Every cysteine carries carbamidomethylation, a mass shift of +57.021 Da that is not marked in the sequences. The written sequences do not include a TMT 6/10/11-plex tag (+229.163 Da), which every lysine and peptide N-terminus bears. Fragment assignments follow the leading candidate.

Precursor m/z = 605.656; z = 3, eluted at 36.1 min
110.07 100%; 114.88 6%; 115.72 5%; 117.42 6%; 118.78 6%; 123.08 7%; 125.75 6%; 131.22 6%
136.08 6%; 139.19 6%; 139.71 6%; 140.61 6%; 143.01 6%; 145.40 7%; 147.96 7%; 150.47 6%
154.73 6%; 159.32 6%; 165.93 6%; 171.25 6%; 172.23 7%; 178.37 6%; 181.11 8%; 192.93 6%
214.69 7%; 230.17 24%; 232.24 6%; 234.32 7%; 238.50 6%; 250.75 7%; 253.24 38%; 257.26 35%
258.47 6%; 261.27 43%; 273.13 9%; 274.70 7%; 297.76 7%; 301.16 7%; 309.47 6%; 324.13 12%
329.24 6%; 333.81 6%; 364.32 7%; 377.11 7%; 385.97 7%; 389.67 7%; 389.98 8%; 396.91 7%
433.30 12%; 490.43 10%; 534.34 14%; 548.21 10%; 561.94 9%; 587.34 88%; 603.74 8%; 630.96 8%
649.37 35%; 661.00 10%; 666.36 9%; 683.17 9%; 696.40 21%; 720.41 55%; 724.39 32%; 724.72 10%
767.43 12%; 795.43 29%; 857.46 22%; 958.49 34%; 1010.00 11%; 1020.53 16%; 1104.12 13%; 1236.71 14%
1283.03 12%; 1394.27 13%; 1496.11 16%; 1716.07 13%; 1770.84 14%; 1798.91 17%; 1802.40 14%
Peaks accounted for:
110.07 → immonium H
136.08 → immonium Y
230.17 → whole tag
324.13 → int HAD
329.24 → b1
433.30 → y2
534.34 → y3
587.34 → b4
649.37 → y4
696.40 → a5
720.41 → y5
724.39 → b5
767.43 → a6
795.43 → b6
857.46 → y6
958.49 → b7
1020.53 → y7
Proposed sequence: VNSGHAYHADTGK 99%
Molecular formula: C73[13C]8H125N21[15N]2O24; Neutral mass: 1813.946 Da

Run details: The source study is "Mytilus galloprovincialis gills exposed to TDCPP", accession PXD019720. The origin of the sample is Mytilus galloprovincialis. Sample conditions: run type: fraction series; material: gills; mixed conditions: control, solvent control (acetone) and TDCPP 10 µg/L at 7 and 28 days; extract: high pH reversed-phase peptide fraction; fraction: fraction 7. The peptides come from proteins digested with trypsin. Measurements were performed with LTQ Orbitrap Elite as the instrument.